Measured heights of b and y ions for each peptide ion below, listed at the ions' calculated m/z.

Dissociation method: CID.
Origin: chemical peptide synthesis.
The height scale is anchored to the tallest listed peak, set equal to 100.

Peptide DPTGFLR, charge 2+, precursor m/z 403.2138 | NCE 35
175.119 37 y1
213.087 35 b2
246.650 2 y4(2+)
288.203 100 y2
297.174 28 y5(2+)
314.135 28 b3
345.700 42 y6(2+)
371.156 9 b4
435.271 21 y3
492.293 77 y4
518.225 7 b5
593.341 47 y5
631.309 5 b6

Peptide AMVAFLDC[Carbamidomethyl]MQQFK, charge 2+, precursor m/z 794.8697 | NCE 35
294.181 20 y2
302.153 9 b3
373.190 16 b4
421.188 8 y6(2+)
422.240 27 y3
478.702 2 y7(2+)
520.259 30 b5
535.244 7 y8(2+)
550.298 29 y4
608.778 10 y9(2+)
633.343 49 b6
644.297 16 y10(2+)
681.339 28 y5
693.831 40 y11(2+)
748.370 32 b7
759.351 37 y12(2+)
841.370 31 y6
908.400 20 b8
956.396 100 y7
1039.441 31 b9
1069.480 69 y8
1167.500 38 b10
1216.549 43 y9
1287.586 22 y10
1295.558 33 b11
1386.654 5 y11
1442.627 32 b12

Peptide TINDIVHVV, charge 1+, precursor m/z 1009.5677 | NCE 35
354.214 7 y3
444.209 1 b4
453.282 4 y4
557.293 2 b5
566.366 1 y5
656.361 3 b6
793.420 33 b7
795.436 3 y7
892.489 100 b8

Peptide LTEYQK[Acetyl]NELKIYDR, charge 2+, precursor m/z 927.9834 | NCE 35
290.146 6 y2
344.182 3 b3
453.209 73 y3
507.245 3 b4
524.751 3 b8(2+)
566.293 76 y4
610.835 9 y9(2+)
635.304 4 b5
674.865 14 y10(2+)
694.388 57 y5
756.396 100 y11(2+)
783.414 1 b12(2+)
805.409 10 b6
807.472 52 y6
820.918 58 y12(2+)
840.928 2 b13(2+)
871.441 36 y13(2+)
919.452 49 b7
936.515 21 y7
1048.495 17 b8
1050.558 81 y8
1161.579 20 b9
1220.663 79 y9
1289.674 13 b10
1348.722 33 y10
1402.758 67 b11
1511.785 13 y11
1565.821 8 b12
1640.828 4 y12
1680.848 49 b13

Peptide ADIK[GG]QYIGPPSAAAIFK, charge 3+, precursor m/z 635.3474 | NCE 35
294.181 3 y2
300.155 4 b3
402.734 5 y8(2+)
407.265 2 y3
417.211 3 b6(2+)
451.261 100 y9(2+)
473.753 10 b7(2+)
478.302 2 y4
479.771 40 y10(2+)
502.264 11 b8(2+)
536.313 15 y11(2+)
542.293 15 b4
549.340 5 y5
550.790 7 b9(2+)
599.317 5 b10(2+)
617.845 24 y12(2+)
620.377 6 y6
670.352 10 b5
678.351 1 b12(2+)
681.874 10 y13(2+)
707.409 5 y7
713.870 3 b13(2+)
749.388 1 b14(2+)
802.943 25 y14(2+)
804.461 44 y8
805.930 17 b15(2+)
833.415 14 b6
859.485 9 y15(2+)
879.465 1 b16(2+)
901.514 22 y9
916.999 1 y16(2+)
946.499 34 b7
958.536 38 y10
1003.521 30 b8
1071.620 1 y11

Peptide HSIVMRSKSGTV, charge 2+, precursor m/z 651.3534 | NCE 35
225.098 46 b2
289.661 23 y6(2+)
338.182 15 b3
363.187 3 y4
437.251 18 b4
470.263 38 b8(2+)
513.779 21 b9(2+)
539.308 8 y10(2+)
542.290 46 b10(2+)
578.314 18 y6
582.824 100 y11(2+)
592.814 72 b11(2+)
724.392 23 b6
734.416 26 y7
811.424 8 b7
865.456 38 y8
939.519 31 b8
964.524 87 y9
1077.609 92 y10
1164.641 51 y11

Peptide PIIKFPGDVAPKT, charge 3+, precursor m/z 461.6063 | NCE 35
211.144 11 b2
226.665 3 b4(2+)
248.160 2 y2
315.676 1 y6(2+)
324.228 2 b3
345.213 6 y3
348.726 2 b6(2+)
377.237 4 b7(2+)
392.714 6 y8(2+)
416.250 12 y4
434.750 17 b8(2+)
452.323 14 b4
484.284 7 b9(2+)
515.319 5 y5
519.803 18 b10(2+)
530.295 10 y10(2+)
568.329 8 b11(2+)
586.837 100 y11(2+)
599.392 7 b5
630.346 2 y6
632.377 12 b12(2+)
643.379 23 y12(2+)
687.367 2 y7
696.444 1 b6
784.420 6 y8
868.493 1 b8
931.488 7 y9
1038.598 8 b10

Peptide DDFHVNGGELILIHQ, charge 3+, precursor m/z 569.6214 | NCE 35
199.113 2 y3(2+)
284.135 15 y2
312.197 7 y5(2+)
364.654 1 b6(2+)
368.739 9 y6(2+)
397.219 68 y3
421.675 2 b8(2+)
433.261 1 y7(2+)
486.196 10 b9(2+)
510.303 77 y4
515.188 2 b4
542.738 42 b10(2+)
547.304 4 y10(2+)
599.280 62 b11(2+)
623.388 43 y5
655.822 60 b12(2+)
665.367 2 y12(2+)
712.364 20 b13(2+)
728.300 2 b6
736.472 7 y6
738.902 2 y13(2+)
780.894 100 b14(2+)
842.343 2 b8
971.385 17 b9
1084.469 20 b10
1197.553 4 b11

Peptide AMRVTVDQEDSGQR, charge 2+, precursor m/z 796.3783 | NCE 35
359.186 5 b3
360.199 2 y3
447.231 74 y4
458.254 1 b4
559.302 2 b5
562.258 10 y5
658.370 5 b6
691.301 3 y6
695.339 4 y12(2+)
760.860 2 y13(2+)
773.397 100 b7
819.359 65 y7
901.456 4 b8
934.386 13 y8
1030.499 10 b9
1033.454 5 y9
1134.502 11 y10
1145.526 89 b10
1232.558 2 b11
1233.571 10 y11
1289.579 2 b12
1417.638 5 b13

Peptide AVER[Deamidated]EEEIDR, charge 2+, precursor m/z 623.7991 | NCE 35
290.146 75 y2
300.155 15 b3
395.682 58 y6(2+)
403.230 52 y3
422.688 5 b7(2+)
457.241 28 b4
474.225 30 y7(2+)
532.273 87 y4
536.743 22 b9(2+)
538.746 100 y8(2+)
586.283 44 b5
588.281 17 y9(2+)
661.315 62 y5
715.326 30 b6
790.358 46 y6
844.368 13 b7
947.443 27 y7
957.452 17 b8
1072.479 16 b9
1076.485 12 y8